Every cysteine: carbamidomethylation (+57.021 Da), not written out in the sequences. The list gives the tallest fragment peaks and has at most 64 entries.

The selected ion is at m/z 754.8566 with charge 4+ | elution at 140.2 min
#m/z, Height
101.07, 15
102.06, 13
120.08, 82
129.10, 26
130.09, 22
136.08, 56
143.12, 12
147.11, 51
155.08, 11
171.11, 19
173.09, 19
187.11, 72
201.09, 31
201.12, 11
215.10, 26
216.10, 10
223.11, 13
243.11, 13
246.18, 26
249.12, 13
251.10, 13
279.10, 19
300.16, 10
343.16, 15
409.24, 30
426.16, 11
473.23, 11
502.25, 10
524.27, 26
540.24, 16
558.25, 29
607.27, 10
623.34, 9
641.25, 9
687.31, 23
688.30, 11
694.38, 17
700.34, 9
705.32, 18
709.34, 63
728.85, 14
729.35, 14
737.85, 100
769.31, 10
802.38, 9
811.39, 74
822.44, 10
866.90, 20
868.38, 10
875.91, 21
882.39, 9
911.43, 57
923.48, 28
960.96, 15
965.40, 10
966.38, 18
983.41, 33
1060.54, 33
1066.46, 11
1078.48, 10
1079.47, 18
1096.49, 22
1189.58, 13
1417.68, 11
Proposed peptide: DVQNTFYDIVAEFGPMEHTQAVDYVK
Estimated probability: 99%
Lower-ranked matches: none in contention
Modified residues: none; Elemental formula: C136H198N32O44S; Error: +0.4 ppm; Intensity explained: 94%; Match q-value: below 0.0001; Protein: NADPH--cytochrome P450 reductase (Por, P37040); Residues: 639-664; Species: Mus musculus
Fragment annotation: y1 at 147.11 | y2 at 246.18 | y3 at 409.24 | y4 at 524.27 | y5 at 623.34 | y6 at 694.38 | y7 at 822.44 | y8 at 923.48 | y9 at 1060.54 | y10 at 1189.58 | y12 at 1417.68 | y12^2+ at 709.34 | y12^3+ at 473.23 | y13^2+ at 737.85 | y14^2+ at 811.39 | y15^2+ at 875.91 | y16^2+ at 911.43 | y17^2+ at 960.96 | b2 at 215.10 | b3 at 343.16 | b5 at 558.25 | b6 at 705.32 | b7 at 868.38 | b8 at 983.41 | b9 at 1096.49 | y1-18 at 129.10 | y1-17 at 130.09 | y12-18^2+ at 700.34 | y13-18^2+ at 728.85 | y14-18^2+ at 802.38 | y15-18^2+ at 866.90 | b5-18 at 540.24 | b6-18 at 687.31 | b8-18 at 965.40 | b8-17 at 966.38 | b9-18 at 1078.48 | b9-17 at 1079.47 | a2 at 187.11 | VA-28 internal at 143.12 | GP internal at 155.08 | VA internal at 171.11 | AE-28 internal at 173.09 | AE internal at 201.09 | NT internal at 216.10 | QN internal at 243.11 | TF internal at 249.12 | YD-28 internal at 251.10 | YD internal at 279.10 | VAE internal at 300.16 | FYD internal at 426.16 | Q immonium at 101.07 | E immonium at 102.06 | F immonium at 120.08 | Y immonium at 136.08 | y13-18^2+ isotope at 729.35

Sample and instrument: organism=Mus musculus. The sample: genotype: wild type; material: intestine; extract: integral membrane fraction (carbonate-extracted); time: adult. Protease: trypsin.